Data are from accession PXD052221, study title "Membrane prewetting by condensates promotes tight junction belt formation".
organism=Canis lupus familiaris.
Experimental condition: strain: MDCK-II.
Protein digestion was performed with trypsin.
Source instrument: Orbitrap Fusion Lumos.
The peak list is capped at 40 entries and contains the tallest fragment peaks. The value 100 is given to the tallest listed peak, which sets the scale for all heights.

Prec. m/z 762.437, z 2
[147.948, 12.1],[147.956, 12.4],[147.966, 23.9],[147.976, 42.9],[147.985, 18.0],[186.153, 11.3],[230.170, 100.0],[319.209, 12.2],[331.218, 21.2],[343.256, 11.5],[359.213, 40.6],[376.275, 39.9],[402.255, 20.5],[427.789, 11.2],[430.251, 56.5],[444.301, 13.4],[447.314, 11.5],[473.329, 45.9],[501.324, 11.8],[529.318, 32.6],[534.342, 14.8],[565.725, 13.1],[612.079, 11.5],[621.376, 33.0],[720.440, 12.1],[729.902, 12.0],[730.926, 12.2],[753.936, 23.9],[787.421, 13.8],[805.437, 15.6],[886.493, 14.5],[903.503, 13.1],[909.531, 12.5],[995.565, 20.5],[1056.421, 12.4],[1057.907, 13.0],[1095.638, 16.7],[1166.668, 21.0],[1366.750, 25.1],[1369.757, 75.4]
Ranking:
- [+229.1629]-EAVSSTVSSAK[+229.1629]: firm
Modifications: a TMT 6/10/11-plex tag on the N-terminus and a TMT 6/10/11-plex tag on K11
Monoisotopic mass: 1522.8608 Da
Explained intensity: 46%
Bonds covered: 8 of 10
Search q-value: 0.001
Order taken from the database: S4-T6
What each peak is: {"intact tag": 230.17, "b2": 430.25, "b1": 359.21, "y1": 376.28, "y4": 621.38, "b3": 529.32, "a1": 331.22, "y8": 995.57, "a2": 402.26, "y3": 534.34, "b7": 903.50, "y5": 720.44, "a3": 501.32, "y2": 447.31}